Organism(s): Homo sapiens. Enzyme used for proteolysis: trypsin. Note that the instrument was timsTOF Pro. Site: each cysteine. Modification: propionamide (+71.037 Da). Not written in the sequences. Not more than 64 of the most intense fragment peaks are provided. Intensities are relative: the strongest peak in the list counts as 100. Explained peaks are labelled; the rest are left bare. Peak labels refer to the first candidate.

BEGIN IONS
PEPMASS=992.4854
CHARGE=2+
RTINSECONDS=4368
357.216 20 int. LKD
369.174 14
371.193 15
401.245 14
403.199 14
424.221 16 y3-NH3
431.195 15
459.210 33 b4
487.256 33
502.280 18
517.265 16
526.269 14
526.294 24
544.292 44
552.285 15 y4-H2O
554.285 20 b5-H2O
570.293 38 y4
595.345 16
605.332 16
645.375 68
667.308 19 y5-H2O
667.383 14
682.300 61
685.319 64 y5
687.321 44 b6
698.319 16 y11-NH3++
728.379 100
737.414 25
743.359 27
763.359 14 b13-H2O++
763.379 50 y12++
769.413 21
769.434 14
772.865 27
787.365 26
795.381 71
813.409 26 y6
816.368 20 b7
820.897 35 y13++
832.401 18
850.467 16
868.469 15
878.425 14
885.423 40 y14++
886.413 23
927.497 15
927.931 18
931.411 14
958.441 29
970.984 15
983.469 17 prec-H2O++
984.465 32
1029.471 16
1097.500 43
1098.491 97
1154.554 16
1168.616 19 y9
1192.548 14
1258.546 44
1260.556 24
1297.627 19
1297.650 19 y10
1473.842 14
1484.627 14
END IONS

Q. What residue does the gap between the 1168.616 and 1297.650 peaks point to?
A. The peaks are 129.034 apart, matching glutamate (E) with residue mass 129.043.

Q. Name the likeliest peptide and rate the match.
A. TIEDLDENQLKDEFFK
Match confidence: firm
Other candidates: none found